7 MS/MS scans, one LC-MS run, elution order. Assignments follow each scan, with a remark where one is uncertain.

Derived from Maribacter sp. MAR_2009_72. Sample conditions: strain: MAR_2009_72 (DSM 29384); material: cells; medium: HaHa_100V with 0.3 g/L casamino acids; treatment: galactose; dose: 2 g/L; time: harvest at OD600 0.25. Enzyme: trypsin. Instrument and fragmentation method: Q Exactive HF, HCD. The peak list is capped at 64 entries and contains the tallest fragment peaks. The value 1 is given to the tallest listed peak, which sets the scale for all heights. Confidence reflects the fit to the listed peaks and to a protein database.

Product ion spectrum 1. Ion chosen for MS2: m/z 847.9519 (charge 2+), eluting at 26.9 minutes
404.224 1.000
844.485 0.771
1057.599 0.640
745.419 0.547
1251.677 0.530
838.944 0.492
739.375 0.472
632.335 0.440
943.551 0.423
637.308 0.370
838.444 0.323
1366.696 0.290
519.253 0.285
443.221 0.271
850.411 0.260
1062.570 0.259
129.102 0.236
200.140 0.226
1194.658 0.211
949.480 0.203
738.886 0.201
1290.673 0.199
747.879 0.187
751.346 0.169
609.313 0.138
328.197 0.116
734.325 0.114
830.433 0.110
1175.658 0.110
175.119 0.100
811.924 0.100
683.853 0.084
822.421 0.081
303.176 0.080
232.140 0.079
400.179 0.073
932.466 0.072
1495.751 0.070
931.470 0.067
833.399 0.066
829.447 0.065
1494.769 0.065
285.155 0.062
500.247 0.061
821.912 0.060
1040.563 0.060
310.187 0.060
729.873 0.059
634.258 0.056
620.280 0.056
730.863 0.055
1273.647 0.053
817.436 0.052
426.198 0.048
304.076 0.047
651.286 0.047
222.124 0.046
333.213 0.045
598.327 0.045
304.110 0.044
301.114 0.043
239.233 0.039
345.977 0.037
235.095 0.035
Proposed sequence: AKQDGHNVVIIDTAGR selected as M+1
Certainty: confident, 99%
Alternatives: -
What each peak is: 175.12 -> y1; 200.14 -> b2; 232.14 -> y2; 301.11 -> internal QDG; 303.18 -> y3; 310.19 -> b3-H2O; 328.20 -> b3; 404.22 -> y4; 426.20 -> b4-NH3; 443.22 -> b4; 500.25 -> b5; 519.25 -> y5; 609.31 -> a6; 620.28 -> b6-NH3; 632.34 -> y6; 637.31 -> b6; 683.85 -> y13++; 734.33 -> b7-NH3; 738.89 -> y14-H2O++; 739.38 -> y14-NH3++; 745.42 -> y7; 747.88 -> y14++; 751.35 -> b7; 811.92 -> y15++; 822.42 -> a8; 833.40 -> b8-NH3; 838.44 -> precursor-H2O++; 838.94 -> precursor-NH3++; 844.49 -> y8; 850.41 -> b8; 931.47 -> b9-H2O; 932.47 -> b9-NH3; 943.55 -> y9; 949.48 -> b9; 1040.56 -> y10-NH3; 1057.60 -> y10; 1062.57 -> b10; 1175.66 -> b11; 1194.66 -> y11; 1251.68 -> y12; 1273.65 -> b12-NH3; 1290.67 -> b12; 1366.70 -> y13; 1494.77 -> y14

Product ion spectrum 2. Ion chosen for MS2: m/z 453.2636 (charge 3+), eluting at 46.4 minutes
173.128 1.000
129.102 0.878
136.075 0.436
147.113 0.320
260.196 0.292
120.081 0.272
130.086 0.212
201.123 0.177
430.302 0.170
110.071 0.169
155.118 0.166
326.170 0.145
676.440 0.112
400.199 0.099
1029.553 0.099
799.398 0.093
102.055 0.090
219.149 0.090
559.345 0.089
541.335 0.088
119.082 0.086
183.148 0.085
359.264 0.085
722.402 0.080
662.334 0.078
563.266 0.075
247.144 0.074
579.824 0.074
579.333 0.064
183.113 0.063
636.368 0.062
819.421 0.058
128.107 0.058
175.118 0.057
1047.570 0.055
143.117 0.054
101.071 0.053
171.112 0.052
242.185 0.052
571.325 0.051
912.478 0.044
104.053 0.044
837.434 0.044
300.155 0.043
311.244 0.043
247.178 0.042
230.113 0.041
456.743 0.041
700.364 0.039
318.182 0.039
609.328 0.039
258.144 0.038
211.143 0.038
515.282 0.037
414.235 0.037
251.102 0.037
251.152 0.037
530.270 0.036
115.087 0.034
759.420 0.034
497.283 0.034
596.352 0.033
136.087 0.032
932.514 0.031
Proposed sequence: unidentified

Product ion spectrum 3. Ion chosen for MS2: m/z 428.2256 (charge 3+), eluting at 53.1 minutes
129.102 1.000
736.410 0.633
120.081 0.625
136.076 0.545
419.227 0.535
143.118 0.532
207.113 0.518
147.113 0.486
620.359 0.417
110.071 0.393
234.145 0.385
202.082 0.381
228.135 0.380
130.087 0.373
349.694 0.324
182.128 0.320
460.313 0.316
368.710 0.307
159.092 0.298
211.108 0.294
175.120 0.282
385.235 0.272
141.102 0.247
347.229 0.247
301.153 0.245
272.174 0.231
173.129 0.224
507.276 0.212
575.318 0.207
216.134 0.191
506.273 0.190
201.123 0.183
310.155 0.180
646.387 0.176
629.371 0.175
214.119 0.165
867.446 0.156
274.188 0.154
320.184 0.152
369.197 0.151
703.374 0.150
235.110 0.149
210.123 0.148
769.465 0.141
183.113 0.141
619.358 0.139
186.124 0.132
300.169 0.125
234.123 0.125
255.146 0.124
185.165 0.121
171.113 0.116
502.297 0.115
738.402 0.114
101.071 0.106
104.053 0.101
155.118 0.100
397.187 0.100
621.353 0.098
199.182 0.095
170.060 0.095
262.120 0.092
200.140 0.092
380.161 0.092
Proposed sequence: GINFFGAGVSGGAK selected as M+1
Certainty: fairly confident, 85%
Alternatives: none of these [doubtful, 15%]
What each peak is: 120.08 -> imm F; 129.10 -> y1-H2O; 130.09 -> y1-NH3; 143.12 -> a2; 147.11 -> y1; 171.11 -> b2; 200.14 -> y2-H2O; 201.12 -> y2-NH3; 202.08 -> internal SGG; 228.14 -> internal AGV; 301.15 -> internal GVSG; 419.23 -> y5; 575.32 -> y7; 703.37 -> y9

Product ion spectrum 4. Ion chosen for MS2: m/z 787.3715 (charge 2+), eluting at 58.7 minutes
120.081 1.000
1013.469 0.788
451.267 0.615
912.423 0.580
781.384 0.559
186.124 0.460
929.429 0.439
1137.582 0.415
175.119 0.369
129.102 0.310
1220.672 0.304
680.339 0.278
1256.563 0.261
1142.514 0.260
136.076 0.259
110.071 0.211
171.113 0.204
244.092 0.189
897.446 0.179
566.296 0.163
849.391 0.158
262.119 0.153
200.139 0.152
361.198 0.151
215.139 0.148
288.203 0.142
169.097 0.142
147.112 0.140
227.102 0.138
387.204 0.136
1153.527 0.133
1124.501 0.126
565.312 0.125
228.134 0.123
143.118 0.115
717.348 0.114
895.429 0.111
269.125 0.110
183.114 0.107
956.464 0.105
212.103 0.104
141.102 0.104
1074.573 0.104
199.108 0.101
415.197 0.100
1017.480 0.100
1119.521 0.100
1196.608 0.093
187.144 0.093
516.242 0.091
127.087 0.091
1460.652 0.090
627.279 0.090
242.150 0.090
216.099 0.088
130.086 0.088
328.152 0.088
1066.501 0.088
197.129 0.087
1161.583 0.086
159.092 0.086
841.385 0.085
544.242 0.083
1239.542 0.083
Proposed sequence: LGFNETMTNN[Deamidated]YLR
Certainty: leaning, 75%
Alternatives: LGFNETMTN[Deamidated]NYLR [doubtful, 20%]
The doubt is over which residue is modified.
What each peak is (best match): 120.08 -> imm F; 136.08 -> imm Y; 143.12 -> a2; 171.11 -> b2; 175.12 -> y1; 216.10 -> internal TN; 244.09 -> internal NE; 262.12 -> internal FN; 288.20 -> y2; 415.20 -> b4-NH3; 451.27 -> y3; 544.24 -> b5-NH3; 566.30 -> y4; 680.34 -> y5; 781.38 -> y6; 912.42 -> y7; 1013.47 -> y8; 1124.50 -> y9-H2O; 1142.51 -> y9; 1239.54 -> y10-NH3; 1256.56 -> y10; 1460.65 -> y12

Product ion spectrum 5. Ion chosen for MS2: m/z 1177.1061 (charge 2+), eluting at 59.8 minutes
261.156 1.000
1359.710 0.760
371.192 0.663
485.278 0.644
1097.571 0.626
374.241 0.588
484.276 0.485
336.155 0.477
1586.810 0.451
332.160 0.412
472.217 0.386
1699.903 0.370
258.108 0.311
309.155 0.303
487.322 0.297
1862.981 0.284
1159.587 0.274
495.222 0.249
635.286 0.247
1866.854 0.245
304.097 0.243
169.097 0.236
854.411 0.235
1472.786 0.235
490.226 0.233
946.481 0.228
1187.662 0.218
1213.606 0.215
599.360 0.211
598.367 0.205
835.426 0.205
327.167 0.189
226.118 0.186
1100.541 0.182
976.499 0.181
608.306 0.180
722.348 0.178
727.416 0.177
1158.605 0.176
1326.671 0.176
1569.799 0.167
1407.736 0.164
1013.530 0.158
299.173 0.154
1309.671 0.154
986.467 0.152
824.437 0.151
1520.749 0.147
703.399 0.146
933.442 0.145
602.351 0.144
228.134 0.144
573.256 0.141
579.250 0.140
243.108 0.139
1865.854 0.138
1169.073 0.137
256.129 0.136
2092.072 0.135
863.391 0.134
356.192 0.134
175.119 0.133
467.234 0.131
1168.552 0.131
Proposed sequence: SAPAYYLNLGDKINETDIINK selected as M+1
Certainty: confident, 99%
Alternatives: -
What each peak is: 169.10 -> internal AP; 228.13 -> a3; 256.13 -> b3; 261.16 -> y2; 299.17 -> a4; 309.16 -> b4-H2O; 327.17 -> b4; 332.16 -> internal PAY; 374.24 -> y3; 472.22 -> b5-H2O; 487.32 -> y4; 490.23 -> b5; 495.22 -> internal PAYY; 602.35 -> y5; 608.31 -> internal PAYYL; 635.29 -> b6-H2O; 703.40 -> y6; 722.35 -> internal PAYYLN; 863.39 -> b8-NH3; 933.44 -> b17++; 946.48 -> y8; 1013.53 -> y17++; 1097.57 -> y19++; 1187.66 -> y10; 1359.71 -> y12; 1472.79 -> y13; 1520.75 -> b14; 1569.80 -> y14-NH3; 1586.81 -> y14; 1699.90 -> y15; 1862.98 -> y16; 2092.07 -> b19

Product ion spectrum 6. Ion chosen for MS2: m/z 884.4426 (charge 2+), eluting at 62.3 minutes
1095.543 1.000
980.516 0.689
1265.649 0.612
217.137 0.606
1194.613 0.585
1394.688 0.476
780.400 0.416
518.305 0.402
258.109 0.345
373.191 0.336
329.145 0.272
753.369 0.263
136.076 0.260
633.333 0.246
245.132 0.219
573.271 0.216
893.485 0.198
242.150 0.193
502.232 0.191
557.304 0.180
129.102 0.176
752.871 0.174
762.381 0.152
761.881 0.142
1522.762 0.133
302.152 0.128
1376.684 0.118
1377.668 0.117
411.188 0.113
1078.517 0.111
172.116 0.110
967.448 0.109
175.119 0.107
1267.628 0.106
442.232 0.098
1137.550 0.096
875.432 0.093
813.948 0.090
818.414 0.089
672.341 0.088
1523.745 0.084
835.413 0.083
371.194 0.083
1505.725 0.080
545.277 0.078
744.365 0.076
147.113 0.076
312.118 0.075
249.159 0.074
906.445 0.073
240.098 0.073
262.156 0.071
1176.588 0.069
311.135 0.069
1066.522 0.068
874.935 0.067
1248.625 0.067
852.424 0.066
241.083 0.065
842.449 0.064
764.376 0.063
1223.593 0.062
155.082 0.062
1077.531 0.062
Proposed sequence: MLQEAVDSLFDNTRK selected as M+1
Certainty: confident, 99%
Alternatives: -
What each peak is: 129.10 -> y1-H2O; 147.11 -> y1; 217.14 -> a2; 240.10 -> internal QE-H2O; 242.15 -> internal LQ; 245.13 -> b2; 258.11 -> internal QE; 311.14 -> internal QEA-H2O; 329.15 -> internal QEA; 371.19 -> internal LQE; 373.19 -> b3; 442.23 -> internal LQEA; 502.23 -> b4; 518.31 -> y4; 545.28 -> a5; 573.27 -> b5; 633.33 -> y5; 672.34 -> b6; 752.87 -> y13-H2O++; 753.37 -> y13-NH3++; 761.88 -> y13++; 762.38 -> y13++ 13C; 780.40 -> y6; 818.41 -> y14++; 874.94 -> precursor-H2O++; 875.43 -> precursor-NH3++; 893.49 -> y7; 980.52 -> y8; 1077.53 -> y9-H2O; 1078.52 -> y9-NH3; 1095.54 -> y9; 1194.61 -> y10; 1248.63 -> y11-NH3; 1265.65 -> y11; 1376.68 -> y12-H2O; 1377.67 -> y12-NH3; 1394.69 -> y12; 1505.73 -> y13-NH3; 1522.76 -> y13

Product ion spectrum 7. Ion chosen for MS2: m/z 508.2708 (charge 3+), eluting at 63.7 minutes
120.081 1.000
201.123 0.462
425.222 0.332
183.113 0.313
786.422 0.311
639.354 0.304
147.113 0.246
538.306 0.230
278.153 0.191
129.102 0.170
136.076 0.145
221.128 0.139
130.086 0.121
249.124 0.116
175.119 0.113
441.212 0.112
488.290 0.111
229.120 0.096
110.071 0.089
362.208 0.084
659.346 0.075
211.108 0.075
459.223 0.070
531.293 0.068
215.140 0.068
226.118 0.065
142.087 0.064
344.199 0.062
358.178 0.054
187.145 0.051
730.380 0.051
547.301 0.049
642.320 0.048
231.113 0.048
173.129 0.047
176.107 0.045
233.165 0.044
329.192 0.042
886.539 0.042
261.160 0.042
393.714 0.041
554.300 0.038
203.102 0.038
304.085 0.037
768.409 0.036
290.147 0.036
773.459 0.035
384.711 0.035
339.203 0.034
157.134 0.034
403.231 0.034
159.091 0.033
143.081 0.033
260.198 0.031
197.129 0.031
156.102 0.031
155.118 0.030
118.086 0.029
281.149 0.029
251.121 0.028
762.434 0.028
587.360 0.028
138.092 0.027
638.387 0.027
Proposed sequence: TETFISLAQQIDR selected as M+1
Certainty: leaning, 80%
Alternatives: none of these [doubtful, 20%]
What each peak is: 120.08 -> imm F; 175.12 -> y1; 203.10 -> a2; 290.15 -> y2; 344.20 -> internal TFI-H2O; 362.21 -> internal TFI; 403.23 -> y3; 531.29 -> y4; 642.32 -> y5-NH3; 659.35 -> y5; 730.38 -> y6